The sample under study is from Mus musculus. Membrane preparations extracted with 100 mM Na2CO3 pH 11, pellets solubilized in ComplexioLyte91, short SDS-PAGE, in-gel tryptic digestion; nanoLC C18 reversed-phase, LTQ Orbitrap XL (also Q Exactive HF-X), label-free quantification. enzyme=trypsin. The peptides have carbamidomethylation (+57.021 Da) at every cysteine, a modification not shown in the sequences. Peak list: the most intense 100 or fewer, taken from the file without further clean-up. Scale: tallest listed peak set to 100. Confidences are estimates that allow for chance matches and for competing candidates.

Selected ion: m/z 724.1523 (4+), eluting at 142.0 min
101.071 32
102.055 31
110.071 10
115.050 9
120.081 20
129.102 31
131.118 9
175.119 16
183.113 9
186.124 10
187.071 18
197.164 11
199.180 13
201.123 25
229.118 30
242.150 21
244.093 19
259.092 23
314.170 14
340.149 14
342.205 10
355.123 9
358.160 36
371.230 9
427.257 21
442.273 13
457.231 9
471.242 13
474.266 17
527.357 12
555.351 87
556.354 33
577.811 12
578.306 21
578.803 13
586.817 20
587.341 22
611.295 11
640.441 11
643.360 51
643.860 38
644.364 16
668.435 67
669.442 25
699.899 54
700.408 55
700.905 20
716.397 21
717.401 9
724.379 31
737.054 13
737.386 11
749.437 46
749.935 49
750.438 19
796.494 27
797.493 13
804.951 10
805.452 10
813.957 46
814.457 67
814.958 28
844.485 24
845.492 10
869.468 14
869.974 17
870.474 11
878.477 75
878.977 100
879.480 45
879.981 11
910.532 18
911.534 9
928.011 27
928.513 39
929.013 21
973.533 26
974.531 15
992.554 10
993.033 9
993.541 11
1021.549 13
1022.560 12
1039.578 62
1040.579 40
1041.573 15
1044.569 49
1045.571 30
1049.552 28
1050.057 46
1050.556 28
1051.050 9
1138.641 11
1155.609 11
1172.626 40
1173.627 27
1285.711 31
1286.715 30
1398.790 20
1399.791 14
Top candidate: KLEALLQGGEVEEVILQAEKELS[Formyl]LAR
Confidence: strong, 85%
Competing matches: none found
Mods: formylation on S23 | Chemical formula: C127H217N33O43 | Calculated monoisotopic mass: 2892.5808 Da | Precursor mass error: -0.2 ppm | Share of listed intensity explained: 85% | Cleavages seen: 19 of 25 | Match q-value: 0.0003 | Protein's organism: Mus musculus | Residues whose order the peaks leave open: K1-E3, A4-L5, E21-L22, S23-A25
Peaks accounted for: y1 = 175.119, y4 = 474.266, y6 = 716.397, y7 = 844.485, y8 = 973.533, y9 = 1044.569, y10 = 1172.626, y10(2+) = 586.817, y11 = 1285.711, y11(2+) = 643.360, y12 = 1398.790, y12(2+) = 699.899, y13(2+) = 749.437, y14(2+) = 813.957, y15(2+) = 878.477, y16(2+) = 928.011, y19(2+) = 1049.552, b3 = 371.230, b5 = 555.351, b6 = 668.435, b7 = 796.494, b8(2+) = 427.257, b9 = 910.532, b10 = 1039.578, b11 = 1138.641, b15(2+) = 804.951, y10-NH3 = 1155.609, y10-H2O(2+) = 577.811, y10-NH3(2+) = 578.306, y14-NH3(2+) = 805.452, y15-H2O(2+) = 869.468, y15-NH3(2+) = 869.974, a5 = 527.357, a6 = 640.441, internal GG = 115.050, internal GE = 187.071, internal EV-CO = 201.123, internal EV = 229.118, internal LQ = 242.150, internal GGE = 244.093, internal EE = 259.092, internal LEA = 314.170, internal EVE-H2O = 340.149, internal EVI = 342.205, internal EVE = 358.160, internal VEEV = 457.231, internal EEVI = 471.242, Imm-Q = 101.071, Imm-E = 102.055, b5+i = 556.354, y10-NH3(2+)+i = 578.803, y11(2+)+i = 643.860, y11(2+)+2i = 644.364, b6+i = 669.442, y6+i = 717.401, y13(2+)+i = 749.935, y13(2+)+2i = 750.438, b7+i = 797.493, y14(2+)+i = 814.457, y14(2+)+2i = 814.958, y7+i = 845.492, y15-NH3(2+)+i = 870.474, y15(2+)+i = 878.977, y15(2+)+2i = 879.480, y15(2+)+3i = 879.981, b9+i = 911.534, y16(2+)+i = 928.513, y16(2+)+2i = 929.013, y8+i = 974.531, b10+i = 1040.579, y9+i = 1045.571, y19(2+)+i = 1050.057, y19(2+)+2i = 1050.556, y19(2+)+3i = 1051.050, y10+i = 1173.627, y11+i = 1286.715, y12+i = 1399.791